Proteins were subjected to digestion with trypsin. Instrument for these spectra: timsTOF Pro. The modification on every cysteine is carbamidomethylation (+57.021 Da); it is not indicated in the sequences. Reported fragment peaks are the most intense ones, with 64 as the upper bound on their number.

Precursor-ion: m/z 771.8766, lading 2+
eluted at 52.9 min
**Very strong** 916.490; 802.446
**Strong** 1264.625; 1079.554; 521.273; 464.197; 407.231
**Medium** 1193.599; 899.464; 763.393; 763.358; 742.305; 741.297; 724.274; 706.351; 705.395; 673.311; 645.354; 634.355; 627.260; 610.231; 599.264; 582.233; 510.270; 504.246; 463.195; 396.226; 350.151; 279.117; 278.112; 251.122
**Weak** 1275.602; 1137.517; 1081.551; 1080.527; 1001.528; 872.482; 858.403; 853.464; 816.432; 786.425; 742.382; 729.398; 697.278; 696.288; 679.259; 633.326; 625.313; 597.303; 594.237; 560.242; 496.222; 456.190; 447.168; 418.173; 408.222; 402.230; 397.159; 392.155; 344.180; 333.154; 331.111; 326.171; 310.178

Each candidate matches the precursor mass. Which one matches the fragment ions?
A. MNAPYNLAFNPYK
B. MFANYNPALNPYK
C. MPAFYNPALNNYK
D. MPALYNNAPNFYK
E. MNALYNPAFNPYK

Best fit: B
The b and y ion matches total 4 for A, 17 for B, 2 for C, 2 for D and 4 for E.

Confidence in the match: 0.99
Assigned peaks: 310.178 -> y2 | 407.231 -> y3 | 521.273 -> y4 | 634.355 -> y5 | 705.395 -> y6 | 802.446 -> y7 | 916.490 -> y8 | 1079.554 -> y9 | 1193.599 -> y10 | 597.303 -> y10^2 | 1264.625 -> y11 | 706.351 -> y12^2 | 279.117 -> b2 | 350.151 -> b3 | 464.197 -> b4 | 627.260 -> b5 | 741.297 -> b6 | 504.246 -> y4-17 | 899.464 -> y8-17 | 447.168 -> b4-17 | 610.231 -> b5-17 | 724.274 -> b6-17 | 251.122 -> a2 | 599.264 -> a5 | 763.358 -> prec-17^2 | 278.112 -> internal-NY | 333.154 -> internal-FAN | 392.155 -> internal-NYN | 396.226 -> internal-NPAL | 463.195 -> internal-ANYN | 496.222 -> internal-FANY